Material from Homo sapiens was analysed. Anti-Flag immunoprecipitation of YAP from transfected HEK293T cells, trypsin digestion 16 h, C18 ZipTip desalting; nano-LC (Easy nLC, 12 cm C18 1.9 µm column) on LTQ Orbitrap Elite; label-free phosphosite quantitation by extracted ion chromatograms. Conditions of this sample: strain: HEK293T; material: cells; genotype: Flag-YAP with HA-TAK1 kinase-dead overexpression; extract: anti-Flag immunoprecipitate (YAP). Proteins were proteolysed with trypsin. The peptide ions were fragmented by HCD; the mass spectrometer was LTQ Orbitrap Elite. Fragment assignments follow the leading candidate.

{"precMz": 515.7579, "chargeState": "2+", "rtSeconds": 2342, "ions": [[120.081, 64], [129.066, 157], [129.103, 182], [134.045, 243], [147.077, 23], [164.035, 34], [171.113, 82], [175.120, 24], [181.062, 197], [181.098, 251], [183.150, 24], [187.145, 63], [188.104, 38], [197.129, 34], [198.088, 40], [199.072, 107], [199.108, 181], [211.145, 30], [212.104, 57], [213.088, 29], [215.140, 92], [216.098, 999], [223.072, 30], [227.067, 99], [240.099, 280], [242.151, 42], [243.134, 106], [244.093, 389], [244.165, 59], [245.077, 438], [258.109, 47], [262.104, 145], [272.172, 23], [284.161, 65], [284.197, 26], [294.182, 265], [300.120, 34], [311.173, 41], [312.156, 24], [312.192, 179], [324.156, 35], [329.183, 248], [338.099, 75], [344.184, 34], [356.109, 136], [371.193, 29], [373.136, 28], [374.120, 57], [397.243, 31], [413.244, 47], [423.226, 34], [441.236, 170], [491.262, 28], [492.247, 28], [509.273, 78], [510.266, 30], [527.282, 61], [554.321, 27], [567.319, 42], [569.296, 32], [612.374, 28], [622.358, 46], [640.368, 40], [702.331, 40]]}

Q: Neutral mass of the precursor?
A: Computed: 1029.501 Da. Method: (m/z − 1.00728) × 2.

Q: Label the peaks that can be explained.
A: {"b2": 216.098, "y2-NH3": 245.077, "y2-H2O": 244.093, "EQ-H2O internal": 240.099, "LPT-H2O internal": 294.182, "PT-H2O internal": 181.098, "b3": 329.183, "y1": 134.045, "PT internal": 199.108, "LPT internal": 312.192, "PTLE internal": 441.236, "y2": 262.104, "b2-NH3": 199.072, "LE internal": 243.134, "TL internal": 215.140, "PT-CO internal": 171.113, "b5-H2O": 509.273, "TL-CO internal": 187.145, "b5": 527.282, "y3-NH3": 374.120, "EQ internal": 258.109, "b6-H2O": 622.358, "QL internal": 242.151, "b3-H2O": 311.173, "y6": 702.331, "b2-H2O": 198.088, "b6": 640.368, "a2": 188.104, "TLE internal": 344.184, "TL-H2O internal": 197.129, "PTLEQ internal": 569.296, "LP internal": 211.145, "LEQ internal": 371.193, "y3-H2O": 373.136, "a6": 612.374, "LP-CO internal": 183.150, "b3-NH3": 312.156}

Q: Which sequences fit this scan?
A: SQLPTLEQD
Match probability: 99%

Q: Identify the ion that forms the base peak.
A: The peak at m/z 216.098 belongs to b2, i.e. the first 2 residues (SQ), charge 1+.

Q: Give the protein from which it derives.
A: Transcriptional coactivator YAP1 (YAP1, P46937), residues 350 to 358.

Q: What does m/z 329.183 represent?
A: The signal at m/z 329.183 is annotated b3: the first 3 residues (SQL), charge 1+.

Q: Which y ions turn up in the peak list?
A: y1, y2 and y6.